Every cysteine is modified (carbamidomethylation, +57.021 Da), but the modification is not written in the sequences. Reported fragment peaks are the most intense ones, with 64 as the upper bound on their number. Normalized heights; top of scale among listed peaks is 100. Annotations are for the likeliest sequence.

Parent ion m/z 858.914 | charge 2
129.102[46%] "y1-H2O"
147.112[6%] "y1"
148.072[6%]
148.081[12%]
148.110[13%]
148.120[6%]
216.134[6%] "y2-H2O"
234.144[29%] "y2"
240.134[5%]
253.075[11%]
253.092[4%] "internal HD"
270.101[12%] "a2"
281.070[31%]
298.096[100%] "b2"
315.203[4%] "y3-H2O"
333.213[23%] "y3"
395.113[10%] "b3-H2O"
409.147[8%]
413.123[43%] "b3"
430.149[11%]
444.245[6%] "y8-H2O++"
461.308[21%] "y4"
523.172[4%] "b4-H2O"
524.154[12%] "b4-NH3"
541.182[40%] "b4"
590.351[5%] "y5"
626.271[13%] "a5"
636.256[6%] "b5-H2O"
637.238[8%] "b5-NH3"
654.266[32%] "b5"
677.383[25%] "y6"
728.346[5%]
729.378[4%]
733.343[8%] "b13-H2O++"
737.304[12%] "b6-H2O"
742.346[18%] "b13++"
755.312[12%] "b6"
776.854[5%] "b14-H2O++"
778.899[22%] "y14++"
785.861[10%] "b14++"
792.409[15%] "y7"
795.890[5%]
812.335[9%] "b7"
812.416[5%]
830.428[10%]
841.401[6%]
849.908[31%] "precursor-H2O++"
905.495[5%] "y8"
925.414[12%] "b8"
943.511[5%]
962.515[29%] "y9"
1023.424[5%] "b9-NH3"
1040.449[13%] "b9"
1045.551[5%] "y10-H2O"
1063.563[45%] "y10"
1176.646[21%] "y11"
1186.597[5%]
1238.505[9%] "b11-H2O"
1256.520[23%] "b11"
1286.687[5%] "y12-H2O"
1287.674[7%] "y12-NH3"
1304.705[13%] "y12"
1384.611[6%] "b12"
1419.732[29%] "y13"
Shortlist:
* CHDQLTGLDSEKVSK	99%
Mods: only the fixed ones
Monoisotopic mass: 1715.8148 Da
Intensity explained: 85%
Protein match: Kinesin-like protein KIF1C (KIF1C, O43896)
Organism: Homo sapiens

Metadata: Proteins were proteolysed with trypsin. The instrument used was Orbitrap Fusion.